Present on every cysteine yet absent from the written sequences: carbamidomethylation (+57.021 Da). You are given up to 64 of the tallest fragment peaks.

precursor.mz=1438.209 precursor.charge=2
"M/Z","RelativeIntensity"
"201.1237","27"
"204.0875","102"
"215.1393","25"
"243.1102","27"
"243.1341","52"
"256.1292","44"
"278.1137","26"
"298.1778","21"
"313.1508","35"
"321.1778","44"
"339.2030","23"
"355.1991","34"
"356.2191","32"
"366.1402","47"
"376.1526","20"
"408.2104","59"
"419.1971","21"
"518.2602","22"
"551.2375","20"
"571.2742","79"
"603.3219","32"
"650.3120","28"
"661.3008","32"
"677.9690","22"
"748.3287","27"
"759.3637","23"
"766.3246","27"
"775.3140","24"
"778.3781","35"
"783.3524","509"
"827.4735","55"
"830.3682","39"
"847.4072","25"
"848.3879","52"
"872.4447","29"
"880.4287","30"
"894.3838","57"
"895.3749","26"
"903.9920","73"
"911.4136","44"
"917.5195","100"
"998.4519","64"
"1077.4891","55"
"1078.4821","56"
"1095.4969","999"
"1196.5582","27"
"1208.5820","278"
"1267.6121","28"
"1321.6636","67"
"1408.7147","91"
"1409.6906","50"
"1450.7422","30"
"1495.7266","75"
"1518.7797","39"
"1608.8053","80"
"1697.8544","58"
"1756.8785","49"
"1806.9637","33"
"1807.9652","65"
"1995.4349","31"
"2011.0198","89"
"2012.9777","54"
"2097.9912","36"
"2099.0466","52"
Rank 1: VTATYNQSPASFLSSILPSQPDYSSSK
Match probability: 0.99
Other candidates: none close
Modified residues: none; Formula: C127H195N31O45; Monoisotopic mass: 2874.3923 Da; Bonds covered: 16 of 26; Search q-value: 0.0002; Precursor neutral mass: 2874.403 Da
Explained peaks: 201.1237 -> b2, 243.1102 -> int(NQ), 256.1292 -> int(SPA), 278.1137 -> int(YN), 298.1778 -> int(LPS), 313.1508 -> int(QSP), 321.1778 -> y3, 355.1991 -> b4-H2O, 376.1526 -> int(PDY), 408.2104 -> y4, 518.2602 -> b5-H2O, 571.2742 -> y5, 650.3120 -> b6, 766.3246 -> y7-NH3, 778.3781 -> b7, 783.3524 -> y7, 847.4072 -> b8-H2O, 848.3879 -> b8-NH3, 894.3838 -> y8-NH3, 911.4136 -> y8, 998.4519 -> y9, 1077.4891 -> y10-H2O, 1078.4821 -> y10-NH3, 1095.4969 -> y10, 1208.5820 -> y11, 1267.6121 -> b12, 1321.6636 -> y12, 1408.7147 -> y13, 1495.7266 -> y14, 1608.8053 -> y15, 2011.0198 -> y19

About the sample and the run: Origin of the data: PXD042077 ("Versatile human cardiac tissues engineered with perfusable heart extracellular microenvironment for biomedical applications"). Sample source (organism): Sus scrofa domesticus. The sample: material: decellularized heart extracellular matrix hydrogel. Cleavage enzyme: trypsin. Instrument = Q Exactive HF; fragmentation = HCD.